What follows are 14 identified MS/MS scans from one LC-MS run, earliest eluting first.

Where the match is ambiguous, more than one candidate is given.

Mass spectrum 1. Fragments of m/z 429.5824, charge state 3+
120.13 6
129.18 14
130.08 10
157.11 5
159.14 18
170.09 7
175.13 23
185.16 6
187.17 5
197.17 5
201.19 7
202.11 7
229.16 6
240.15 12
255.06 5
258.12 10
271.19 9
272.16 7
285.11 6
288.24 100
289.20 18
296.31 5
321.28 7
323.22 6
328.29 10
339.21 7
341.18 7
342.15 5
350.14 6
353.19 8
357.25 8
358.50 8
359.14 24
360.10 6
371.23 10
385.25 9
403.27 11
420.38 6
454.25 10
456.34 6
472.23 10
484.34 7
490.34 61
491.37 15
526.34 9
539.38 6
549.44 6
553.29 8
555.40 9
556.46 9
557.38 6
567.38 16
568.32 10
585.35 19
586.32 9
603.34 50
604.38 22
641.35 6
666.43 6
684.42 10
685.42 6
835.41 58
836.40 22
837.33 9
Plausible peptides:
1. EKVDLVISDLR - 99%
Modified residues: none; Precursor mass error: +0.9 ppm; Intensity explained: 51%
What each peak is: y1-18 = 157.11, y1 = 175.13, y3^2+ = 202.11, b2-18 = 240.15, b2 = 258.12, y2-17 = 271.19, y2 = 288.24, b3-18 = 339.21, b3 = 357.25, y3-18 = 385.25, y3 = 403.27, b4-18 = 454.25, b4 = 472.23, y4 = 490.34, y4 isotope = 491.37, b5-18 = 567.38, b5 = 585.35, b5 isotope = 586.32, y5 = 603.34, y5 isotope = 604.38, b6-18 = 666.43, b6 = 684.42

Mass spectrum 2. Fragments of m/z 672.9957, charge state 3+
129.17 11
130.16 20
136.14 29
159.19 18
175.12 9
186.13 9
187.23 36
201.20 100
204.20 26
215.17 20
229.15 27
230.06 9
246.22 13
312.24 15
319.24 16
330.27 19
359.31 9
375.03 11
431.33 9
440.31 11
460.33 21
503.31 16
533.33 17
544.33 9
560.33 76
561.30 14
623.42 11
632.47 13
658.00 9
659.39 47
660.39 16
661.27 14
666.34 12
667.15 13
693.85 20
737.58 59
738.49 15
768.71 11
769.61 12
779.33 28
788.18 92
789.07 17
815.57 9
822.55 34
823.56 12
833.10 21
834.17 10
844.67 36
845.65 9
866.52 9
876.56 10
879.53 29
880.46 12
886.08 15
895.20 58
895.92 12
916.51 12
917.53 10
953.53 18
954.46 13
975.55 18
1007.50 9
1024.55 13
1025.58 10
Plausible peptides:
1. DITLTSTCEHHFVTIDGK - 90%
What each peak is: y1-18 = 129.17, y1-17 = 130.16, y2-18 = 186.13, a2 = 201.20, y2 = 204.20, b2 = 229.15, y3 = 319.24, b3 = 330.27, y5 = 533.33, b5 = 544.33, y6 = 632.47, p-18^3+ = 667.15, y13^2+ = 737.58, y14^2+ = 788.18, y15^2+ = 844.67, y16^2+ = 895.20, y8 = 916.51

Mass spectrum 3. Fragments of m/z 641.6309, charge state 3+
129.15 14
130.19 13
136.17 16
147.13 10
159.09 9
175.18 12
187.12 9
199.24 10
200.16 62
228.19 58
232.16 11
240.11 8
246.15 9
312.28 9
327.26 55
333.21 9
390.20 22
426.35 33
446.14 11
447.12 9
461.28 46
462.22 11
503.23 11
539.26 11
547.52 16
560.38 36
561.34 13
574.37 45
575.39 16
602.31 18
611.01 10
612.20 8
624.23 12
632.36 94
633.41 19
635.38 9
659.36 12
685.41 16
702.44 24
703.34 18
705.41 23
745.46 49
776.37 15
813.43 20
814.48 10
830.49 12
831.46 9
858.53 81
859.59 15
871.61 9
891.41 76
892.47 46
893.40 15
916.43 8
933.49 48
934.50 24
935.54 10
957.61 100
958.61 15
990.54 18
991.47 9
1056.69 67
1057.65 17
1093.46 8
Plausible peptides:
1. KQMDVCADVCQQIAGGEK - 90%
What each peak is: y1-18 or b2^2+ = 129.15, y1 = 147.13, y3 = 333.21, y4 = 390.20, b8^2+ = 446.14, y5 = 461.28, y5 isotope = 462.22, b4 = 503.23, b10^2+ = 547.52, y6 = 574.37, y6 isotope = 575.39, b5 = 602.31, y7-17 = 685.41, y7 = 702.44, b6 = 705.41, b7 = 776.37, y8-17 = 813.43, y8-17 isotope = 814.48, y8 = 830.49, b8 = 891.41, b8 isotope = 892.47, y9-17 = 916.43, y9 = 933.49, y9 isotope = 934.50, b9 = 990.54, b9 isotope = 991.47, b10 = 1093.46

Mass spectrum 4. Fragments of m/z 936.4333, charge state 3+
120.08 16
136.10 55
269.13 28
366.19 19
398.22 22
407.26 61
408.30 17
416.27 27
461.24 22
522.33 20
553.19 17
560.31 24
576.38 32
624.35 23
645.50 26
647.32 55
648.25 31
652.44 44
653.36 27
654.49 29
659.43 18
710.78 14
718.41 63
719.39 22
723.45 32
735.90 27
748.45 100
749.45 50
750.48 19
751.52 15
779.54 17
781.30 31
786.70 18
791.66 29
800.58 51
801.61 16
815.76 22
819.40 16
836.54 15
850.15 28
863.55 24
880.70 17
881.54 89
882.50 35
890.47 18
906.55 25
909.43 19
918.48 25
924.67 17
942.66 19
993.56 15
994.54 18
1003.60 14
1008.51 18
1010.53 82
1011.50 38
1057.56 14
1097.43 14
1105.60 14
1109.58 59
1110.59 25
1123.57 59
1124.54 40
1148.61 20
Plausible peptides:
1. VCYETGKPAQTEYEVVEYAADNTAR - 90%
What each peak is: imm. Y = 136.10, b3 = 366.19, y4 = 461.24, y5 = 576.38, b12-18^2+ = 645.50, y6 = 647.32, y6 isotope = 648.25, b12^2+ = 654.49, y7 = 718.41, y7 isotope = 719.39, b13^2+ = 735.90, b7 = 781.30, b14^2+ = 800.58, y14^2+ = 815.76, b15^2+ = 850.15, y8 = 881.54, y8 isotope = 882.50, b16-18^2+ = 890.47, y9 = 1010.53, y9 isotope = 1011.50, y10 = 1109.58, y10 isotope = 1110.59

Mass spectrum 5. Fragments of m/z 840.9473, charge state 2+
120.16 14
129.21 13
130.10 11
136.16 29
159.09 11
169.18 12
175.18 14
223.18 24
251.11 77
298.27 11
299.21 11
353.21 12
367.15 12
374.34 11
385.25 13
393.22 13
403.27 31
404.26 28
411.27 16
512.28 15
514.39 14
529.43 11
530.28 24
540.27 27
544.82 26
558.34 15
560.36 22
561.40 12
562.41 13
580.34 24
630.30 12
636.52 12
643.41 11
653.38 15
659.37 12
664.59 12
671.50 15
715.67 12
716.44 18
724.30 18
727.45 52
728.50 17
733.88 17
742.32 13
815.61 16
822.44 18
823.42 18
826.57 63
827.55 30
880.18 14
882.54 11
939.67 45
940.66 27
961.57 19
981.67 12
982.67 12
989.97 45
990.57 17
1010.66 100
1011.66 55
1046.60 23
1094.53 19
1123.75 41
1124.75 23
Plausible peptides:
1. SYCGFIAIVGRPNVGK - 90%
What each peak is: imm. F = 120.16, y1-18 = 129.21, imm. Y = 136.16, a2 = 223.18, b2 = 251.11, b4-18 = 393.22, b4 = 411.27, y5 = 514.39, a5 = 530.28, b5-18 = 540.27, b5 = 558.34, y11^2+ = 562.41, a6 = 643.41, y6-17 or b6-18 = 653.38, y13^2+ = 664.59, b7-18 = 724.30, y7 = 727.45, y7 isotope = 728.50, b7 = 742.32, y8 = 826.57, y8 isotope = 827.55, y9 = 939.67, y9 isotope = 940.66, y10 = 1010.66, y10 isotope = 1011.66, y11 = 1123.75, y11 isotope = 1124.75

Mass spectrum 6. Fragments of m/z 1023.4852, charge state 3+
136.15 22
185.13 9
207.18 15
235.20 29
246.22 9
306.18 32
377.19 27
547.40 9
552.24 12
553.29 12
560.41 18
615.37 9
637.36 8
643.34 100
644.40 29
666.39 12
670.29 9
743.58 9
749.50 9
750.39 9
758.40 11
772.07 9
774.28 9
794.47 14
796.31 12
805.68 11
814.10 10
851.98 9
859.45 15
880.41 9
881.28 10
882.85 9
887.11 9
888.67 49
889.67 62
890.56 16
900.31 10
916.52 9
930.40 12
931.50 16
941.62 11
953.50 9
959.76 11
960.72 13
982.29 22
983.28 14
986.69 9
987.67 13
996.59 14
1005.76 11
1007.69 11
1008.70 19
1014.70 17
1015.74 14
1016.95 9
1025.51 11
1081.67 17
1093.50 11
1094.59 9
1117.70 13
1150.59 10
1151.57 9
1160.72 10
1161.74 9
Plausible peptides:
1. YAAVTTAASAEQGAQALQDAGYATDPHYAR - 90%
Modified residues: none; Precursor mass error: +2.2 ppm; Intensity explained: 42%
What each peak is: imm. Y = 136.15, a2 = 207.18, b2 = 235.20, y2 = 246.22, b3 = 306.18, y9^2+ = 547.40, y5 = 643.34, y5 isotope = 644.40, b8 = 749.50, y6 = 758.40, y22^3+ = 774.28, y7 = 859.45, y16^2+ or y26^3+ = 888.67, y8 = 930.40, y20^2+ = 1081.67, y9 = 1093.50, y9 isotope = 1094.59, y10 = 1150.59, y10 isotope = 1151.57, y22^2+ = 1160.72

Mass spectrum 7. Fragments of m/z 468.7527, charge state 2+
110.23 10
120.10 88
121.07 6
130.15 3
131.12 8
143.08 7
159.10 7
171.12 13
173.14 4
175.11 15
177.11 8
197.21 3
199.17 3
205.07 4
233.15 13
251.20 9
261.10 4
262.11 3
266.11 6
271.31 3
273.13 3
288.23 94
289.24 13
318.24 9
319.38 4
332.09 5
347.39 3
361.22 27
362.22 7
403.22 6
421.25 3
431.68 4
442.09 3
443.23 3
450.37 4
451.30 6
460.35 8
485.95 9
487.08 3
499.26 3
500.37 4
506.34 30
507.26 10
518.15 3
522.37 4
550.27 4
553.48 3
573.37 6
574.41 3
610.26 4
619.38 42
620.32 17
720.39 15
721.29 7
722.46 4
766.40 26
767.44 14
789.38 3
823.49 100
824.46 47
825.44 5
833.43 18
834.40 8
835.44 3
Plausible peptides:
1. IGFLCDIR - 90%
What each peak is: imm. F = 120.10, a2 = 143.08, b2 = 171.12, y1 = 175.11, y2 = 288.23, b3 = 318.24, y3 = 403.22, y4 = 506.34, y4 isotope = 507.26, y5 = 619.38, y5 isotope = 620.32, y6 = 766.40, y6 isotope = 767.44, y7 = 823.49, y7 isotope = 824.46

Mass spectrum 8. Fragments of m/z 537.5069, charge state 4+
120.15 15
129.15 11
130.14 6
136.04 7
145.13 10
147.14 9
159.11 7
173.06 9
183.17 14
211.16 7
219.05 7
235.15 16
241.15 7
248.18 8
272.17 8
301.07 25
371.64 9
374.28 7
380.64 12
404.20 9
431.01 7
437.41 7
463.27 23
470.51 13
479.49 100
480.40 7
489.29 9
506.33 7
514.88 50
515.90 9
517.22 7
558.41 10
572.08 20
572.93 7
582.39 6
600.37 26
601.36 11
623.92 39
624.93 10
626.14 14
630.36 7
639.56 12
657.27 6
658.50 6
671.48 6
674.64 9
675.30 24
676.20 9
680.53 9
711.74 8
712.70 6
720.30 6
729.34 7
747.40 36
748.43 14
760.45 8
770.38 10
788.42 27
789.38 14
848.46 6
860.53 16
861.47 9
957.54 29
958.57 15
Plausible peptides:
1. DGVYHCLICDAPLFHSQTK - 90%
What each peak is: imm. F = 120.15, y1-18 = 129.15, imm. Y = 136.04, a2 = 145.13, y1 = 147.14, b2 = 173.06, y2 = 248.18, b3 = 272.17, y6^2+ = 374.28, y7^2+ = 431.01, y4 = 463.27, y8^2+ = 479.49, y9^2+ = 514.88, y5-18 = 582.39, y5 = 600.37, y5 isotope = 601.36, y11^2+ = 623.92, y16^3+ = 626.14, b6-18 = 657.27, y12-18^2+ = 671.48, b6 = 675.30, b6 isotope = 676.20, y12^2+ = 680.53, y6-18 = 729.34, y6 = 747.40, y6 isotope = 748.43, b7-18 = 770.38, b7 or y14^2+ = 788.42, y7 = 860.53, y7 isotope = 861.47, y8 = 957.54, y8 isotope = 958.57

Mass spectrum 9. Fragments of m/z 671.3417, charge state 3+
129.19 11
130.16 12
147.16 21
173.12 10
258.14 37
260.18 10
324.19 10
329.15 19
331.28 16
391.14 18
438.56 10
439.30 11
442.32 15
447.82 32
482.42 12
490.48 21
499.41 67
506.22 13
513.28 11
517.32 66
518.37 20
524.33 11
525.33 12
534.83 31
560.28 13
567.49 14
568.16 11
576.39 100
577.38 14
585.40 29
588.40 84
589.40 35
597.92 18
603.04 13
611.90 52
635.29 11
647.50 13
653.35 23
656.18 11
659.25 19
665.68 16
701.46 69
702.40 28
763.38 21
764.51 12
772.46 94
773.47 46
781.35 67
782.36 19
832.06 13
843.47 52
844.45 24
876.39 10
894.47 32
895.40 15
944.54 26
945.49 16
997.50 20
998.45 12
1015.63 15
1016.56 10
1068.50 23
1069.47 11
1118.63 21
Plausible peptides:
1. EGHSLEQLCATAALAGEAIK - 90%
What each peak is: y1-17 = 130.16, y1 = 147.16, y2 = 260.18, b3 = 324.19, y3 = 331.28, b7^2+ = 391.14, y4-18 = 442.32, b8^2+ = 447.82, b5-18 = 506.22, y5 = 517.32, y5 isotope = 518.37, b5 = 524.33, b10^2+ = 534.83, y12^2+ = 560.28, b11-18^2+ = 576.39, b11^2+ = 585.40, y6 = 588.40, y6 isotope = 589.40, b12-18^2+ = 611.90, b6-18 = 635.29, b13-18^2+ = 647.50, b6 = 653.35, b13^2+ = 656.18, p-18^3+ = 665.68, y7 = 701.46, y7 isotope = 702.40, b7-18 = 763.38, b7-18 isotope = 764.51, y8 = 772.46, y8 isotope = 773.47, b7 = 781.35, b7 isotope = 782.36, y9 = 843.47, y9 isotope = 844.45, b8 = 894.47, b8 isotope = 895.40, y10 = 944.54, y10 isotope = 945.49, b9 = 997.50, b9 isotope = 998.45, y11 = 1015.63, y11 isotope = 1016.56, b10 = 1068.50, b10 isotope = 1069.47, y12 = 1118.63

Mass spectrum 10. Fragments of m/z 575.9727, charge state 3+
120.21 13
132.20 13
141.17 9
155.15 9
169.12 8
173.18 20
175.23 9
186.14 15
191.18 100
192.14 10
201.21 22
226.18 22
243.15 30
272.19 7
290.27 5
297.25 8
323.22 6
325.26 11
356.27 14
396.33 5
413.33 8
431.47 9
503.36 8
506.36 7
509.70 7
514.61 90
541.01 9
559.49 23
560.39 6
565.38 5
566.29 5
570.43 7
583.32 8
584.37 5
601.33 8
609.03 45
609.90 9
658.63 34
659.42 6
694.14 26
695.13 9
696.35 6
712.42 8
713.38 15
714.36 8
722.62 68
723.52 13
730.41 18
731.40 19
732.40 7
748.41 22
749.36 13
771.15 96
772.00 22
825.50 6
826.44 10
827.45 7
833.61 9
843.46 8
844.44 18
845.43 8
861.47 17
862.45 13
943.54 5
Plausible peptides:
1. ANPGAVVVAIICDRGDR - 90%
What each peak is: b2-17 = 169.12, y1 = 175.23, b2 = 186.14, y2-18 = 272.19, y2 = 290.27, b4-17 = 323.22, y9^2+ = 509.70, y15^3+ = 514.61, y10^2+ = 559.49, y5-17 = 601.33, y11^2+ = 609.03, y12^2+ = 658.63, y13^2+ = 694.14, y14^2+ = 722.62, y15^2+ = 771.15

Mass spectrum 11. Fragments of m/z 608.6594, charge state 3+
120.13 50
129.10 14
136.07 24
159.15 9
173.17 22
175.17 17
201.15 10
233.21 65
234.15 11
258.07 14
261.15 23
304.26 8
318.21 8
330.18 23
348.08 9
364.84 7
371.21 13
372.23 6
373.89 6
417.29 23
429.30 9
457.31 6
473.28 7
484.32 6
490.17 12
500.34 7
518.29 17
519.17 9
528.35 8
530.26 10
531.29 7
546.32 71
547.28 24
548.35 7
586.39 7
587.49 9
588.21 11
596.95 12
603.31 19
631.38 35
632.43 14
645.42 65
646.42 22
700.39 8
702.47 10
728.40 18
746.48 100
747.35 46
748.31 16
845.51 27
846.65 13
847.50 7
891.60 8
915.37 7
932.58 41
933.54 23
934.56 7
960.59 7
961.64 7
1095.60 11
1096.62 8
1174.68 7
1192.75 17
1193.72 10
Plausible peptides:
1. FLGAELPYSVTVEIER as its M+1 isotope - 90%
Modified residues: none; Intensity explained: 74%
What each peak is: imm. F = 120.13, imm. Y = 136.07, y1 = 175.17, a2 = 233.21, b2 = 261.15, y2 = 304.26, b3 = 318.21, b4-18 = 371.21, y6^2+ = 373.89, y3 = 417.29, b5-18 = 500.34, b5 = 518.29, y4-18 = 528.35, y4 = 546.32, y4 isotope = 547.28, y10^2+ = 596.95, b6 = 631.38, b6 isotope = 632.43, y5 = 645.42, y5 isotope = 646.42, a7 = 700.39, b7 = 728.40, y6 = 746.48, y6 isotope = 747.35, y7 = 845.51, y7 isotope = 846.65, b8 = 891.60, y8 = 932.58, y8 isotope = 933.54, b9-18 = 960.59, y9 = 1095.60, y9 isotope = 1096.62, y10-18 = 1174.68, y10 = 1192.75, y10 isotope = 1193.72

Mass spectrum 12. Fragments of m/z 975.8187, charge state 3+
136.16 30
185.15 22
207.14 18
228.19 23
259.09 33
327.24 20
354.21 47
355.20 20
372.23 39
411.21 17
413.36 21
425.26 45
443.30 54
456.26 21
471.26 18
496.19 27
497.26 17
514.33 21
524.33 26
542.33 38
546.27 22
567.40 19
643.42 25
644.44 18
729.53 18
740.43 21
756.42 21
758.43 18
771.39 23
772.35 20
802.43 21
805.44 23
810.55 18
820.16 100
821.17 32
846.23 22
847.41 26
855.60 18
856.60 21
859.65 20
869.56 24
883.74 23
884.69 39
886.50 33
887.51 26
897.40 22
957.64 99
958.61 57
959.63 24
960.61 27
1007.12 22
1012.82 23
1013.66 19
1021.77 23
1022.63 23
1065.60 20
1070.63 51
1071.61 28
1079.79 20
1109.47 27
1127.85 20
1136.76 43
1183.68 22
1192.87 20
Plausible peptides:
1. EELAVINDQFGAPTGAELLADCTAHAIR - 90%
What each peak is: b2 = 259.09, b3-18 = 354.21, b3 = 372.23, b4-18 = 425.26, b4 = 443.30, a5 = 514.33, b5-18 = 524.33, b5 = 542.33, y5 = 567.40, y7 or y15^2+ = 771.39, y16^2+ = 820.16, y17^2+ = 855.60, y8 = 886.50, y19^2+ or y9 = 957.64, y20^2+ = 1021.77, y10 = 1070.63, y10 isotope = 1071.61, y11 = 1183.68, y23^2+ = 1192.87

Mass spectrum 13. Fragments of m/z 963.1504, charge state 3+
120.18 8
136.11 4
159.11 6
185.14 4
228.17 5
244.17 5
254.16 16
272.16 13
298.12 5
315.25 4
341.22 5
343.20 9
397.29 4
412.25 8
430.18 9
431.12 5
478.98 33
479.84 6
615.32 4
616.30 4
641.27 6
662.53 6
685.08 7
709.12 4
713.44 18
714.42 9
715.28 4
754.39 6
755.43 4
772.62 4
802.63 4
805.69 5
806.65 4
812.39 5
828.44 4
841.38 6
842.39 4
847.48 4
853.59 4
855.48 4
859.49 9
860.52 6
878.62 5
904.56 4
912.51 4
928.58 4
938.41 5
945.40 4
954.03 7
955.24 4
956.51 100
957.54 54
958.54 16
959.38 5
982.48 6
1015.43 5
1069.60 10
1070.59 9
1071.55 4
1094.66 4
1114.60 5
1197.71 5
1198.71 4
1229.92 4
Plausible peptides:
1. ASLASPAEVDELTGCVFGAIPPFSFHPK - 90%
What each peak is: imm. F = 120.18, b2 = 159.11, b3-18 = 254.16, b3 = 272.16, a4 = 315.25, b4 = 343.20, b5-18 = 412.25, b5 = 430.18, y8^2+ = 478.98, y5 = 615.32, y15^2+ = 802.63, y7 = 859.49, y8 = 956.51, y8 isotope = 957.54, y9 = 1069.60, y11 = 1197.71, y11 isotope = 1198.71

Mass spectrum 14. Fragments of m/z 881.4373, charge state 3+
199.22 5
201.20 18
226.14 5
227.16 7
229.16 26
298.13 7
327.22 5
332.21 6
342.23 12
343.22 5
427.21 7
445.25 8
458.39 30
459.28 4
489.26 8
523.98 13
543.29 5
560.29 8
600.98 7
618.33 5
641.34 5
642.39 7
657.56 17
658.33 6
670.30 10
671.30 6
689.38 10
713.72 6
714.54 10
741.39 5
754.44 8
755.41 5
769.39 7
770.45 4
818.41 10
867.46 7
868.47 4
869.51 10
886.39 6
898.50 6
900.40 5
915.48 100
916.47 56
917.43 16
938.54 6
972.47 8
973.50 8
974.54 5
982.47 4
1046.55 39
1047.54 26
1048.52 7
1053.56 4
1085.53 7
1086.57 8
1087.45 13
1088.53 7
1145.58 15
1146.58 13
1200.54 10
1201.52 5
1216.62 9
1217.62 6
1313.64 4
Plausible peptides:
1. DLLCDPQTSGGLLLAVMPEAENEVK - 90%
What each peak is: a2 = 201.20, b2 = 229.16, b3 = 342.23, b4-18 = 427.21, b4 = 445.25, y8^2+ = 458.39, y4 = 489.26, y9^2+ = 523.98, b5 = 560.29, b12^2+ = 600.98, y5 = 618.33, b13^2+ = 657.56, y6 = 689.38, y7 = 818.41, b8 = 886.39, y8-17 = 898.50, y8 = 915.48, y8 isotope = 916.47, b9 = 973.50, b9 isotope = 974.54, y9 = 1046.55, y9 isotope = 1047.54, b11 = 1087.45, b11 isotope = 1088.53, y10 = 1145.58, y10 isotope = 1146.58, b12 = 1200.54, b12 isotope = 1201.52, y11 = 1216.62, y11 isotope = 1217.62, b13 = 1313.64

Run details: Enzyme used for proteolysis: trypsin. Acquired on Orbitrap Fusion with HCD. Fragment masses are of low resolution, good to about 0.5 m/z.